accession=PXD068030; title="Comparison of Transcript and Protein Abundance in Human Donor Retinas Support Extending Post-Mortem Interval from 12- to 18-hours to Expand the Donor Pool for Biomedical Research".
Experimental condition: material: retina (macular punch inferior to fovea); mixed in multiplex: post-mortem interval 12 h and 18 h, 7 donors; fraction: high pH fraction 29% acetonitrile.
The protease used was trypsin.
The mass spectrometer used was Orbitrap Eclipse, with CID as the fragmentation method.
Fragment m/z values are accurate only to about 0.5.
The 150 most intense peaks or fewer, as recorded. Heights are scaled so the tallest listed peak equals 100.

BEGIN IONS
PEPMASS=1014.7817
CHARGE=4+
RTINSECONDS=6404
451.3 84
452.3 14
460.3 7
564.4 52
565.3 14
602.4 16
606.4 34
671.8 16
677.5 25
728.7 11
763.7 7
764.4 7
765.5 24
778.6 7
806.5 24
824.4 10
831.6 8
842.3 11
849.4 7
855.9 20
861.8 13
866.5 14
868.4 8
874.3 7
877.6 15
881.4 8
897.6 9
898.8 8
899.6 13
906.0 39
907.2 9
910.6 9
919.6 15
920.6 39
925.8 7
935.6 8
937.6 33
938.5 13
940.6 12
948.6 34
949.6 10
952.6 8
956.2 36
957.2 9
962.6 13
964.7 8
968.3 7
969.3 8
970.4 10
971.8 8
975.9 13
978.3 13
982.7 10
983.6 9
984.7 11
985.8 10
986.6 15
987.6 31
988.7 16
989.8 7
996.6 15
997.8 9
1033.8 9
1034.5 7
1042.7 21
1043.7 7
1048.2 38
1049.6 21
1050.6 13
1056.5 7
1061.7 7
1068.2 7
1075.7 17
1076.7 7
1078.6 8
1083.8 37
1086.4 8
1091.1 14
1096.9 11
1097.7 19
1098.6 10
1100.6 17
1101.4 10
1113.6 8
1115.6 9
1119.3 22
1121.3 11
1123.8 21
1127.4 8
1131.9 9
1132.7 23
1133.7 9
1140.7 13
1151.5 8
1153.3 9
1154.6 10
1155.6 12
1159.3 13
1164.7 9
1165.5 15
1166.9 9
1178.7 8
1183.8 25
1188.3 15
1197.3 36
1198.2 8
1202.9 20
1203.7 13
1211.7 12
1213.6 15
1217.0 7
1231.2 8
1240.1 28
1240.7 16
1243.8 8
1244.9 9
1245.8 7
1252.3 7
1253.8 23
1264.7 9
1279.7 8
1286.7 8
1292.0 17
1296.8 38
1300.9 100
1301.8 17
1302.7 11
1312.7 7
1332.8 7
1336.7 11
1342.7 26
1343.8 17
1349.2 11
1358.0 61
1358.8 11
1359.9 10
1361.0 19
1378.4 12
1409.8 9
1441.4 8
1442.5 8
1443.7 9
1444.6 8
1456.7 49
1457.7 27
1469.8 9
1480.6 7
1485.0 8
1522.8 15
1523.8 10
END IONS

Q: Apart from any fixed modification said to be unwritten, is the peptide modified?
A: Yes. Modification(s): a TMTpro tag on the N-terminus, carbamidomethylation on C7, carbamidomethylation on C15 and a TMTpro tag on K31.

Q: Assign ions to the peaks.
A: y1 +K(+304.21) (451.3), y2 +L (564.4), y3 +L (677.5), y4 +E (806.5), y5 +E (935.6), y6 +N (1049.6), y7 +E (1178.7), y8 +T (1279.7), y9 +G (1336.7), y15 2+ (987.6), y17 2+ +C(+57.02)L (1123.8), y19 2+ +QE (1252.3), y20 2+ +P (1300.9), y21 2+ +N (1358.0), b3 +(+304.21)-LAL (602.4), b4 +Y (765.5), b5 +T (866.5), b6 +A (937.6), b7 +C(+57.02) (1097.7), b8 +G (1154.6), b9 +G (1211.7), b9 2+ (606.4), b10 +M (1342.7), b11 +N (1456.7), b14 2+ +PQE (906.0), b16 2+ +C(+57.02)L (1042.7), b17 2+ +P (1091.1), b18 2+ +V (1140.7), b19 2+ +I (1197.3), b20 2+ +L (1253.8), b22 2+ +DV (1361.0), y18 2+ or b19-H2O 2+ (1188.3), y1 isotope (452.3), y2 isotope (565.3), b6 isotope (938.5), y6 isotope (1050.6), b7 isotope (1098.6), b10 isotope (1343.8), b11 isotope (1457.7)

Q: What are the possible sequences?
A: (+304.21)-LALYTAC(+57.02)GGMNPQEC(+57.02)LPVILDVGTENEELLK(+304.21) 99%

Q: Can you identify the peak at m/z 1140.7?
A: At m/z 1140.7 the ion is b18 2+, which denotes the first 18 residues (LALYTACGGMNPQECLPV), charge 2+.

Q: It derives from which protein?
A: NADP-dependent malic enzyme (ME1, P48163), residues 174 to 204.